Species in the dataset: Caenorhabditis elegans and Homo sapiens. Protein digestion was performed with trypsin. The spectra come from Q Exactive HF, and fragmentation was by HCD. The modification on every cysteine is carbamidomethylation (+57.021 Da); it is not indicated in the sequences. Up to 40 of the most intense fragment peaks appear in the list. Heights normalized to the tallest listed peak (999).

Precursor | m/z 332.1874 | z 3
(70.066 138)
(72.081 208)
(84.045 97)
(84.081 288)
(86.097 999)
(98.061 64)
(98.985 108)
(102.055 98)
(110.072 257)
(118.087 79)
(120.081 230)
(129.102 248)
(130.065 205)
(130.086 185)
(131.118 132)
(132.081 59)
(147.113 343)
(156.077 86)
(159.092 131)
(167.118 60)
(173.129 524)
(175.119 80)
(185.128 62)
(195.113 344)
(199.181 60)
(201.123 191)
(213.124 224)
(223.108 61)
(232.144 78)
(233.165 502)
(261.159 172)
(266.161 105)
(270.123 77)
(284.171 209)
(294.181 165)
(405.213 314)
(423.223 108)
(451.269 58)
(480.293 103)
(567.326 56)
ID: LQWSPVHK
Estimated confidence: confident
PTMs: none | Chemical formula: C47H71N13O11 | Calculated mass: 993.5396 Da | Precursor mass error: +0.8 ppm | Intensity explained: 45% | Bonds covered: 4 of 7 | Observed mass: 993.540 Da | Order not shown by the fragments: L1-W3, P5-V6
Fragment matches: 147.113: y(1); 284.171: y(2); 480.293: y(4); 567.326: y(5); 129.102: y(1)-H2O; 130.086: y(1)-NH3; 266.161: y(2)-H2O; 70.066: imm P; 72.081: imm V; 84.045: imm Q-NH3; 84.081: imm K-NH3; 86.097: imm L/I; 110.072: imm H; 159.092: imm W